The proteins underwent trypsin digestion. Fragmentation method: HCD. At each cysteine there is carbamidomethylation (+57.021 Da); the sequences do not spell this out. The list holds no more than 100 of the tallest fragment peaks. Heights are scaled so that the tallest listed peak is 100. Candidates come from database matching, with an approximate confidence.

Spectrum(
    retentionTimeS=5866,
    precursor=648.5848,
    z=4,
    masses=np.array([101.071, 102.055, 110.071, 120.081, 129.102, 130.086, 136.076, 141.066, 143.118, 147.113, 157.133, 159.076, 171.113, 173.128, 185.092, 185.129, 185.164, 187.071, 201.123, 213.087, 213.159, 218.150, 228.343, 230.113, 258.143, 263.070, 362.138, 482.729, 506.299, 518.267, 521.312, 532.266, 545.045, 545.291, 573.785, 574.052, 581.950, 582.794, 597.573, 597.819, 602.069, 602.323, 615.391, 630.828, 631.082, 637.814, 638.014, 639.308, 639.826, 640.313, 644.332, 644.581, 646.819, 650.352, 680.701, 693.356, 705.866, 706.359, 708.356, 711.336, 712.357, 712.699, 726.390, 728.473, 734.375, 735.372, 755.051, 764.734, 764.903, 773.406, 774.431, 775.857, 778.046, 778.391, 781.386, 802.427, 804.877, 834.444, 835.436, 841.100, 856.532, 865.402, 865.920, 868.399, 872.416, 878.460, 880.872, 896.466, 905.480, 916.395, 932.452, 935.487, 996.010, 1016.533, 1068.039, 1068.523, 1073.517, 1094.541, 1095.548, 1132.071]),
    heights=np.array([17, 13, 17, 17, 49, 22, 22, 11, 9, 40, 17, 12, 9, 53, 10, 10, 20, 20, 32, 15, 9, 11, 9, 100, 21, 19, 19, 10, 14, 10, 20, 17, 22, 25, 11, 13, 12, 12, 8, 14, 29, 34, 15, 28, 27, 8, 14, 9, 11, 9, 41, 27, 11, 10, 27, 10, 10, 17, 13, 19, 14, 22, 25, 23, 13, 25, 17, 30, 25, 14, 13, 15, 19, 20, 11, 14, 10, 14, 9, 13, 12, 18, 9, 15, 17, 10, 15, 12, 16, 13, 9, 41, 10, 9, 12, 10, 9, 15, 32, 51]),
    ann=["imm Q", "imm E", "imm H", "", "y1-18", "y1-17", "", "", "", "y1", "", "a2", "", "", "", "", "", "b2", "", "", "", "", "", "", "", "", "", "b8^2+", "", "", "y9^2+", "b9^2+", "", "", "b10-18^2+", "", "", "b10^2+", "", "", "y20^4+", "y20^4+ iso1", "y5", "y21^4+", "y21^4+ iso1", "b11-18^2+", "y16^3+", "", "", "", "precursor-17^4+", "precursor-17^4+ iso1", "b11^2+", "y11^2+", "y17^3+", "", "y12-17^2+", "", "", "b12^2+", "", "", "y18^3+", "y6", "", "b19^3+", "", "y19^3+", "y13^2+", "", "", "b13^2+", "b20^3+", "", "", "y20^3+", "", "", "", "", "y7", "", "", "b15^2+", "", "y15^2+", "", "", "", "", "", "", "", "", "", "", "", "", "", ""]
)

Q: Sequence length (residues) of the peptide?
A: It contains 22 residues.

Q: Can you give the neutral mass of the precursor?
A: Applying (m/z − 1.00728) × 4 yields 2590.310 Da.

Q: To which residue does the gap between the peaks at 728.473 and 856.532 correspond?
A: Gap: 128.059 | Match: glutamine (Q) | Residue mass: 128.059

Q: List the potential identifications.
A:
1. ADLDHQRQVTQEEGQQLARQLK (prob. 0.99)